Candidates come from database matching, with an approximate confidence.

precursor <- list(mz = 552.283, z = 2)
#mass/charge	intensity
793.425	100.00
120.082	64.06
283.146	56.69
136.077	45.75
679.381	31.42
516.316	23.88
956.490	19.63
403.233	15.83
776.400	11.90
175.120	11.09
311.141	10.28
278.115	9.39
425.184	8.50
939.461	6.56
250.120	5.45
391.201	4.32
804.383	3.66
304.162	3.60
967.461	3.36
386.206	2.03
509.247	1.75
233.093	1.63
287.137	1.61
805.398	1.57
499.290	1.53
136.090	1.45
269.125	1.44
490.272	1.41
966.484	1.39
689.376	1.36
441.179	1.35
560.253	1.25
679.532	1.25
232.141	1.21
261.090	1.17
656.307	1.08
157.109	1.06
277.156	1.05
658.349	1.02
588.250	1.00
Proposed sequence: FYNYIVER (secure)
Formula: C53H74N12O14; Calculated monoisotopic mass: 1102.5447 Da; Intensity explained: 95%; Cleavages seen: 7 of 7; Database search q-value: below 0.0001; From protein: Ferritin (C3Y92_07995, A0A4P6HJX0); Position in protein: 57-64; Neutral mass: 1102.551 Da
Ion assignments:
y(6): 793.425
imm F: 120.082
a(2): 283.146
imm Y: 136.077
y(5): 679.381
y(4): 516.316
y(7): 956.490
y(3): 403.233
y(6)-17: 776.400
y(1): 175.120
b(2): 311.141
internal YN: 278.115
b(3): 425.184
y(7)-17: 939.461
internal YN-28: 250.120
internal NYI: 391.201
y(2): 304.162
y(3)-17: 386.206
y(2)-17: 287.137
y(4)-17: 499.290
internal NYIV: 490.272
internal YNY: 441.179
a(4): 560.253
y(1)-18: 157.109
internal YI: 277.156
b(4): 588.250

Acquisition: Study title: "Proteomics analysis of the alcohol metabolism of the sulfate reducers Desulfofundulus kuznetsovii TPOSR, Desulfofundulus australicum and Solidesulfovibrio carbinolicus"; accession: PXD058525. Conditions of this sample: material: cells; genotype: wild type; treatment: electron donor: ethanol; dose: 20 mM; medium: sulfate basal medium with cobalt and vitamin B12; time: mid-exponential phase. The digesting enzyme was trypsin. These are HCD spectra acquired on Orbitrap Exploris 480.